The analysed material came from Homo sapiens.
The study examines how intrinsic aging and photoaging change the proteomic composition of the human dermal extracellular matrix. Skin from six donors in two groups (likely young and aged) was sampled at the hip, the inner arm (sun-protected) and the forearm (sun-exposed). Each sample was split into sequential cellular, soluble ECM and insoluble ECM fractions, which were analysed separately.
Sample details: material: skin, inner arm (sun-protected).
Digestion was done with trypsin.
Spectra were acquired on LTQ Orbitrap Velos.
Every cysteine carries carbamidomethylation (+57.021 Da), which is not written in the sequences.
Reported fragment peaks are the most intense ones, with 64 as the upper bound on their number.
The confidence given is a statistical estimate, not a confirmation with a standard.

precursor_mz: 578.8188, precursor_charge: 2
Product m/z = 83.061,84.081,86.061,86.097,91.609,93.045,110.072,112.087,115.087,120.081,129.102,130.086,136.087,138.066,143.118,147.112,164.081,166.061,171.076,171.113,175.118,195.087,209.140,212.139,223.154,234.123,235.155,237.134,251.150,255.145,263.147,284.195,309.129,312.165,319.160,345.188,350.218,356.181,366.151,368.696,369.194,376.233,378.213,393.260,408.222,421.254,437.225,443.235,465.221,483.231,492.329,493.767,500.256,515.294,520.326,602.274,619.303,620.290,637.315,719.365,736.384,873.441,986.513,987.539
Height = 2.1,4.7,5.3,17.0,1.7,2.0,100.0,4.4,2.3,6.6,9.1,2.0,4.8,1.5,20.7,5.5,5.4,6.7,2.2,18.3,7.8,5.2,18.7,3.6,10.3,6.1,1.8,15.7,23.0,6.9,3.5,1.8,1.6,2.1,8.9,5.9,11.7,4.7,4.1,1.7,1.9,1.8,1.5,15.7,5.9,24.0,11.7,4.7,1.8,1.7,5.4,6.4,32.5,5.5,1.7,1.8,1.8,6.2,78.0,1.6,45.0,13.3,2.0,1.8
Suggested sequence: AVLHVHGGGGPR
Match confidence: very strong
Other possibilities: n/a
Mods: none
Molecular formula: C50H81N19O13
Calculated mass: 1155.6261 Da
Error: -2.7 ppm
Bond coverage: 7 of 11
Species: Homo sapiens
Measured neutral mass: 1155.623 Da
Ions assigned: 86.097 = Imm-L/I; 110.072 = Imm-H; 112.087 = Imm-R-NH3; 143.118 = a2; 171.113 = b2; 175.118 = y1; 195.087 = int. HG; 209.140 = int. HV-CO; 223.154 = int. LH-CO; 237.134 = int. HV; 251.150 = int. LH; 255.145 = y2-NH3; 284.195 = b3; 309.129 = int. HGGG; 312.165 = y3-NH3; 319.160 = y7 2+; 350.218 = int. VLH; 368.696 = y8 2+; 393.260 = a4; 421.254 = b4; 437.225 = y9 2+; 443.235 = y5; 483.231 = y6-NH3; 492.329 = a5; 493.767 = y10 2+; 500.256 = y6; 520.326 = b5; 620.290 = y7-NH3; 637.315 = y7; 736.384 = y8; 873.441 = y9